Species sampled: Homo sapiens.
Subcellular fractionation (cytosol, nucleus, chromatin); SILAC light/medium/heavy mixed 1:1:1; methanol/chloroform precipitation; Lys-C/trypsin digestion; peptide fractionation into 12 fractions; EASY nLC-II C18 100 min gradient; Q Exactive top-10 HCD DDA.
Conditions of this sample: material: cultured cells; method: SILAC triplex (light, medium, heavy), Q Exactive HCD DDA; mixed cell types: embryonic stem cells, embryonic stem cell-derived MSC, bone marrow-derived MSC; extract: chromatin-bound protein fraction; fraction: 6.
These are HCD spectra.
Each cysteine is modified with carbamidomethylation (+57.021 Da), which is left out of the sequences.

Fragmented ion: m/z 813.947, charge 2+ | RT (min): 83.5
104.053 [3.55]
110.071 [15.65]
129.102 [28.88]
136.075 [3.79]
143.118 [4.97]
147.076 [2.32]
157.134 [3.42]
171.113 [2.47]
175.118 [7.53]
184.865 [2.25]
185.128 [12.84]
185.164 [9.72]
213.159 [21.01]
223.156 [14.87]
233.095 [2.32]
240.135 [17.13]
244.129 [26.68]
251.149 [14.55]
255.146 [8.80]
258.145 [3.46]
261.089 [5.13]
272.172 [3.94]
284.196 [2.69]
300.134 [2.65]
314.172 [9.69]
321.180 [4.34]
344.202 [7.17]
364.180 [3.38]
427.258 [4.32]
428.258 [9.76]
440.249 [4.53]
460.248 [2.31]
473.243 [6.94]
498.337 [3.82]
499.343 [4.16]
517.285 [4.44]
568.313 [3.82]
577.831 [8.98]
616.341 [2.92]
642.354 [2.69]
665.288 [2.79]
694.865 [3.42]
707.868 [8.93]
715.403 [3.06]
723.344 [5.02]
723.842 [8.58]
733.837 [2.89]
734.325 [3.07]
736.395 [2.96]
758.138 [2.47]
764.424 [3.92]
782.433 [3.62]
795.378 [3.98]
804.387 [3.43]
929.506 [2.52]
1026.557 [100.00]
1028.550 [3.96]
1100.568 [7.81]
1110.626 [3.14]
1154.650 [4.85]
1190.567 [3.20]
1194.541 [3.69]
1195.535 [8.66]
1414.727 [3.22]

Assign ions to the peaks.
175.118	y1
460.248	y4
616.341	y6
715.403	y7
929.506	y9
1026.557	y10
1154.650	y11
577.831	y11 2+
642.354	y12 2+
1414.727	y13
707.868	y13 2+
764.424	y14 2+
213.159	b2
344.202	b3
473.243	b4
1110.626	b10
185.164	a2
233.095	int ME-CO
240.135	int EK-H2O
258.145	int EK
261.089	int ME
314.172	int DVV
440.249	int KPDV
104.053	M immonium

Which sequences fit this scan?
VLMEKPDVVVGTPSR
Posterior probability: 95%

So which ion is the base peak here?
m/z 1026.557 corresponds to y10, i.e. the last 10 residues (PDVVVGTPSR), charge 1+.

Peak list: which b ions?
b2, b3, b4 and b10.